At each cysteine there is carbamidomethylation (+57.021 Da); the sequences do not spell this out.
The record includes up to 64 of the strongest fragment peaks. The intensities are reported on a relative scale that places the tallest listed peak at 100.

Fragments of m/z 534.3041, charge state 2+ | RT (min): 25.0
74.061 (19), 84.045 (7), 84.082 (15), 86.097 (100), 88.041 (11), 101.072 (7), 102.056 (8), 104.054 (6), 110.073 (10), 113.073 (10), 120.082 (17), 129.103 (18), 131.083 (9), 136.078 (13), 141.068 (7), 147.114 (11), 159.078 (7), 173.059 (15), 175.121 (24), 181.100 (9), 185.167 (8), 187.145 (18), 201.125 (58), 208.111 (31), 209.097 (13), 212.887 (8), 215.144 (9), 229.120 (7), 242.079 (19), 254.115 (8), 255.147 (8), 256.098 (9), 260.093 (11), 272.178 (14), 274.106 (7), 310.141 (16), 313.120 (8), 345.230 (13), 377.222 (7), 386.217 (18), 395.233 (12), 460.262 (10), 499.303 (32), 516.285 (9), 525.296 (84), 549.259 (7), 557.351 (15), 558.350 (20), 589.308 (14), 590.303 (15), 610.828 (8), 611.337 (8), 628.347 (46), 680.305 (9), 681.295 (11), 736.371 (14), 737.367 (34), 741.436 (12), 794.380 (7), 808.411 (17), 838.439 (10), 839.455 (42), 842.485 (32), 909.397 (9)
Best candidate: QPTLEINPR
Estimated probability: 0.99
Also possible: none close
Theoretical neutral mass: 1066.5771 Da
Precursor error: +15.5 ppm
Share of listed intensity explained: 43%
Cleavages seen: 7 of 8
Organism: Homo sapiens
Observed mass: 1066.594 Da
Peptide ends: one end was not made by the enzyme
Residues whose order the peaks leave open: Q1-P2
Interpreted peaks: {"175.121": "y1", "272.178": "y2", "386.217": "y3", "499.303": "y4", "628.347": "y5", "741.436": "y6", "842.485": "y7", "255.147": "y2-NH3", "208.111": "b2-H2O", "209.097": "b2-NH3", "310.141": "b3-NH3", "101.072": "a1", "525.296": "precursor-H2O++", "74.061": "Imm-T", "84.045": "Imm-E-H2O", "86.097": "Imm-L/I", "102.056": "Imm-E"}

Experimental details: The origin of the sample is Homo sapiens. Experimental condition: strain: HK-2; material: cells. Digestion of the proteins employed trypsin. These are HCD spectra acquired on Q Exactive.